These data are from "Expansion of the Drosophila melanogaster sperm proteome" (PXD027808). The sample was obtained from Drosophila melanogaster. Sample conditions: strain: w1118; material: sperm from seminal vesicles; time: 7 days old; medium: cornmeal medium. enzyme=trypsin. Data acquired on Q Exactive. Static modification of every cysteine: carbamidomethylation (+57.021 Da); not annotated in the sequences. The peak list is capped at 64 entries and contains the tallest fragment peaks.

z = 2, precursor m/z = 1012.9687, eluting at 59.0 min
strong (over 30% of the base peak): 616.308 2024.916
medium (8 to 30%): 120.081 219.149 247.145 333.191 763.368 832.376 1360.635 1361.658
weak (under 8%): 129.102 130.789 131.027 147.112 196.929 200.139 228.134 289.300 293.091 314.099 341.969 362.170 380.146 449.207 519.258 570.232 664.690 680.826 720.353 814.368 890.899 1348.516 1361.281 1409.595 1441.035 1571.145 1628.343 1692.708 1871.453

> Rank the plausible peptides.
FVDSESPENEKFPGEWK (99%)

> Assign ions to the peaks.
{"y1 +K": 147.112, "y2 +W": 333.191, "y4 +GE": 519.258, "y5 +P": 616.308, "y6 +F": 763.368, "y11": 1360.635, "y11^2": 680.826, "y14^2 +SES": 832.376, "b2 +FV": 247.145, "b3 +D": 362.170, "b4 +S": 449.207, "b12": 1409.595, "b15 +PGE": 1692.708, "y1-H2O": 129.102, "a2": 219.149, "prec": 2024.916, "imm. F": 120.081}

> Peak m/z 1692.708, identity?
m/z: 1692.708 | Ion: b15 | Description: the first 15 residues (FVDSESPENEKFPGE), charge 1+